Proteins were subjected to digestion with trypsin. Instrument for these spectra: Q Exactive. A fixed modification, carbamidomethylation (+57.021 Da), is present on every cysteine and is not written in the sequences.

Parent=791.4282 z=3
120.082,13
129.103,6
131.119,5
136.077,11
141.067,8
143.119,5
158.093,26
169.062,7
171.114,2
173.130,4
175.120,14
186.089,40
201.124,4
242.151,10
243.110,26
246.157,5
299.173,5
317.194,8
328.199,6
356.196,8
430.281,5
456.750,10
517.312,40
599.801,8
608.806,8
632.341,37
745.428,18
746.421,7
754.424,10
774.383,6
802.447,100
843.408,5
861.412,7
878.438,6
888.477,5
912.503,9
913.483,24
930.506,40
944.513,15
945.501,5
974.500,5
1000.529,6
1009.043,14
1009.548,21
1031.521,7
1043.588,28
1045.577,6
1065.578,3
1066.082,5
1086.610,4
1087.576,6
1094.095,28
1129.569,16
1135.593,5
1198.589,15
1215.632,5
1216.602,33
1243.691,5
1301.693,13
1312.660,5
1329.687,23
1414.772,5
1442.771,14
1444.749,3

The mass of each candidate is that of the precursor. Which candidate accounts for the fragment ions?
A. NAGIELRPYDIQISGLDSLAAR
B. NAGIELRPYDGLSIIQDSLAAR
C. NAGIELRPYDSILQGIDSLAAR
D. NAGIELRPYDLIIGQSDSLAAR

C, NAGIELRPYDSILQGIDSLAAR.

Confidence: secure, 99%
Annotated peaks: {"136.077": "immonium Y", "143.119": "internal GI-CO", "158.093": "a2+", "169.062": "b2-NH3+", "171.114": "internal GI", "173.130": "internal SI-CO", "175.120": "y1+", "186.089": "b2+", "201.124": "internal SI", "242.151": "internal LQ", "243.110": "b3+", "246.157": "y2+", "299.173": "internal LQG", "317.194": "y3+", "328.199": "a4+", "356.196": "b4+", "430.281": "y4+", "456.750": "y9-H2O++", "517.312": "y5+", "599.801": "b11-H2O++", "608.806": "b11++", "632.341": "y6+", "745.428": "y7+", "754.424": "b7+", "802.447": "y8+", "912.503": "y9-H2O+", "913.483": "y9-NH3+", "930.506": "y9+", "944.513": "y17++", "1000.529": "y18-NH3++", "1009.043": "y18++", "1009.548": "y18++ 13C", "1043.588": "y10+", "1065.578": "y19++", "1066.082": "y19++ 13C", "1094.095": "y20++", "1129.569": "b10+", "1198.589": "b11-H2O+", "1216.602": "b11+", "1301.693": "a12+", "1312.660": "b12-NH3+", "1329.687": "b12+", "1414.772": "a13+", "1442.771": "b13+"}